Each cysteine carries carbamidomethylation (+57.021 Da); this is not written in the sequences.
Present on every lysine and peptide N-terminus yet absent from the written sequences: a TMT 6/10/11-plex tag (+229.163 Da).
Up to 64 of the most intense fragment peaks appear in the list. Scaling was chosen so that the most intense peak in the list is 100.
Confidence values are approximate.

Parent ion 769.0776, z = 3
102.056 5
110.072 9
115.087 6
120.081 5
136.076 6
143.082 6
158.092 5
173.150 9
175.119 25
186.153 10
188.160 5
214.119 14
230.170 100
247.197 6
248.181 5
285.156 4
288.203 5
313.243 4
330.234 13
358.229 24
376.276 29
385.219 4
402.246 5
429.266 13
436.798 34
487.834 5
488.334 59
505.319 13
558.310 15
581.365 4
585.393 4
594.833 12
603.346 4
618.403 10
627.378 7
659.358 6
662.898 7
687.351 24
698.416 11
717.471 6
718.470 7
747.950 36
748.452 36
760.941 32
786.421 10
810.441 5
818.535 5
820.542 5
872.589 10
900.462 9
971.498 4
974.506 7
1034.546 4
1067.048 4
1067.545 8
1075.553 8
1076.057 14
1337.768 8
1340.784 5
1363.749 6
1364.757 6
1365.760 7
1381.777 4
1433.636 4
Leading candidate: QAEEVNAEW[Dioxidation]DKLNLR
P(correct): 90%
Chemical formula: C94[13C]8H163N25[15N]2O33
Calculated mass: 2304.2116 Da
Precursor error: -0.3 ppm
Explained intensity: 44%
Protein: Dystrophin (Dmd, P11531)
Organism: Mus musculus
Stretches of unproven order: W9-D10, K11-L12
Matched peaks:
102.056 5 imm(E)
110.072 9 n/a
115.087 6 n/a
120.081 5 n/a
136.076 6 n/a
143.082 6 n/a
158.092 5 y1-NH3
173.150 9 n/a
175.119 25 y1
186.153 10 n/a
188.160 5 n/a
214.119 14 n/a
230.170 100 intact tag
247.197 6 n/a
248.181 5 n/a
285.156 4 internal-VNA
288.203 5 y2
313.243 4 n/a
330.234 13 a1
358.229 24 b1
376.276 29 n/a
385.219 4 y3-NH3
402.246 5 y3
429.266 13 b2
436.798 34 y5++
487.834 5 n/a
488.334 59 n/a
505.319 13 n/a
558.310 15 b3
581.365 4 n/a
585.393 4 internal-KLN
594.833 12 y7-NH3++
603.346 4 y7++
618.403 10 n/a
627.378 7 n/a
659.358 6 y8-NH3++
662.898 7 n/a
687.351 24 b4
698.416 11 n/a
717.471 6 n/a
718.470 7 n/a
747.950 36 n/a
748.452 36 n/a
760.941 32 n/a
786.421 10 b5
810.441 5 n/a
818.535 5 n/a
820.542 5 n/a
872.589 10 y5
900.462 9 b6
971.498 4 b7
974.506 7 y14++
1034.546 4 n/a
1067.048 4 n/a
1067.545 8 n/a
1075.553 8 n/a
1076.057 14 n/a
1337.768 8 n/a
1340.784 5 n/a
1363.749 6 n/a
1364.757 6 n/a
1365.760 7 n/a
1381.777 4 n/a
1433.636 4 b10

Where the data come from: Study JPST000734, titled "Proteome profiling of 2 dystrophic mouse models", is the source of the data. The sample was sourced from Mus musculus. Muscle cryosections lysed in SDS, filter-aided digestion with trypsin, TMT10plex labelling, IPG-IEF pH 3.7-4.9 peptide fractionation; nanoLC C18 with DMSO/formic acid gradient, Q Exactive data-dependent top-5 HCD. Conditions of this sample: strain: C57BL/6 background; material: tibialis anterior muscle; health: mixed: healthy and Duchenne muscular dystrophy models; multiplexed genotypes: wild type, mdx, mdx52 (3 mice each); fraction: IEF fraction 45. Protein cleavage by trypsin. Recorded with HCD fragmentation (instrument: Q Exactive).